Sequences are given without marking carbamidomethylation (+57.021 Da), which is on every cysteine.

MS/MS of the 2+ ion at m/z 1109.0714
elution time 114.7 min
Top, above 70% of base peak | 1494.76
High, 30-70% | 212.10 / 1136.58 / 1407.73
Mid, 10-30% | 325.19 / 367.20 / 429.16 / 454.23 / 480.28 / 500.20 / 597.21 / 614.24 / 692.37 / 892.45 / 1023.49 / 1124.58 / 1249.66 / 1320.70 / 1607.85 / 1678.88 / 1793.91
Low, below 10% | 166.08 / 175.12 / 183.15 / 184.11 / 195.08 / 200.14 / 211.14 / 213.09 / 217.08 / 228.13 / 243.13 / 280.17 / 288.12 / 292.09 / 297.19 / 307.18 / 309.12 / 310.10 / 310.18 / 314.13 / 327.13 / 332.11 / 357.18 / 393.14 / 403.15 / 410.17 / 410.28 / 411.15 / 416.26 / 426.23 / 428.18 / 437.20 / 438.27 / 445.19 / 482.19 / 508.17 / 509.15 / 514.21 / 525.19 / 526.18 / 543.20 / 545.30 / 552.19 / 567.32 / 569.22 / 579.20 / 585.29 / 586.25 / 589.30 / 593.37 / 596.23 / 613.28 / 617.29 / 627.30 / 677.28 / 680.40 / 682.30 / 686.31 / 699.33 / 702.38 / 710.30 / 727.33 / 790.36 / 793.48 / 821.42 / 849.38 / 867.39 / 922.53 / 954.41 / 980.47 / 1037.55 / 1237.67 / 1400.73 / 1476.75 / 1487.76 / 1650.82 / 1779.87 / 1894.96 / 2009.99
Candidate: IPNIEYSYISDELSILGYK
ID confidence: confident, 99%
Elemental formula: C103H157N21O33; Mass error: +1.3 ppm; Bonds covered: 16 of 18; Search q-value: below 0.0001; Order not shown by the fragments: I1-P2, Y18-K19
Assigned peaks: y2 (310.18) | y3 (367.20) | y4 (480.28) | y5 (593.37) | y6 (680.40) | y7 (793.48) | y8 (922.53) | y9 (1037.55) | y10 (1124.58) | y11 (1237.67) | y12 (1400.73) | y13 (1487.76) | y14 (1650.82) | y15 (1779.87) | b2 (211.14) | b3 (325.19) | b4 (438.27) | b5 (567.32) | b8 (980.47) | b3-H2O (307.18) | a2 (183.15) | a3 (297.19) | a4 (410.28)

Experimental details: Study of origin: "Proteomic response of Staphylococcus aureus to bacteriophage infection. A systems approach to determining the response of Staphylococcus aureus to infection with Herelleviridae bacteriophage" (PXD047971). Sample species: Staphylococcus aureus. The sample: strain: SA191REV (sequence type 239); material: cells; medium: LB. The proteins were cleaved with trypsin. Spectra from Q Exactive HF.